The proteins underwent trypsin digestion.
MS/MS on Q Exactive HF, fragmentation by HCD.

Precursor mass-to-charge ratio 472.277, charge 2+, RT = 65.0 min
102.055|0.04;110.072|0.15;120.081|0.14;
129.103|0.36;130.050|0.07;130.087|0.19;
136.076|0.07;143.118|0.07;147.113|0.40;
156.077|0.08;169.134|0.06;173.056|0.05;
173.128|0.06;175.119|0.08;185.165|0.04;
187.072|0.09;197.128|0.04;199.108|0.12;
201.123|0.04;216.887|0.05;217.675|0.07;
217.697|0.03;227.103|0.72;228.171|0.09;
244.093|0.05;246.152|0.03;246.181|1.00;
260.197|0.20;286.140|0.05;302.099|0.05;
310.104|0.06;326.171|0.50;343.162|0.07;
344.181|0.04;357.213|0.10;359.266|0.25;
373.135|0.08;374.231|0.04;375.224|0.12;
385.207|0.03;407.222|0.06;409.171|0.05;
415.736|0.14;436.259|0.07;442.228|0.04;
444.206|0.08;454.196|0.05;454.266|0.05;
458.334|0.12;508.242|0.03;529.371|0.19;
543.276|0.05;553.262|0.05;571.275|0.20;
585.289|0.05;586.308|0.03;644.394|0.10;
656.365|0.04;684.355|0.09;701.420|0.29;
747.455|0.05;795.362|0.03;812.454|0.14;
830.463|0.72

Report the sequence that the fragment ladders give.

For precursor m/z 472.277 and charge 2+: neutral mass 942.539 Da.

The y ladder begins at 19.018 (water plus a proton) and is read from the C-terminus:
y1 147.113: +128.095 = K
y2 260.197: +113.084 = L/I
y3 359.266: +99.069 = V
y4 458.334: +99.068 = V
y5 529.371: +71.037 = A
y6 644.394: +115.023 = D
y7 701.420: +57.026 = G
y8 830.463: +129.043 = possibly E
MH+ minus the last y ion: 113.08 = L/I

b series read N-terminus first; origin at a proton (1.007):
b ion 585.289: +584.282 = an open gap
b ion 684.355: +99.066 = V
From: last b ion; to: whole peptide (MH+ - H2O); difference: 241.18 = tentatively K + L/I, order unknown

The steps fix L[gap 129.043]GDAVVLK, where a mass stands for residues that they leave open. Read L as L or I.

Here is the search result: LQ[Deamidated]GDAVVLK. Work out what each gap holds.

The gap of 129.043 is Q[Deamidated], calculated 129.043.
Total: 942.539 Da calculated, 942.539 Da from the precursor.

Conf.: very high, 99%
Marked peaks:
ion	m/z
y1-H2O	129.103
y1-NH3	130.087
y1	147.113
GDA internal	244.093
y2	260.197
DAV internal	286.140
Q[Deamidated]GD internal	302.099
GDAV internal	343.162
y3	359.266
Q[Deamidated]GDA internal	373.135
DAVV internal	385.207
y8-NH3++	407.222
y8++	415.736
y4	458.334
y5	529.371
b6	585.289
y6	644.394
a7	656.365
b7	684.355
y7	701.420
y8-H2O	812.454
y8	830.463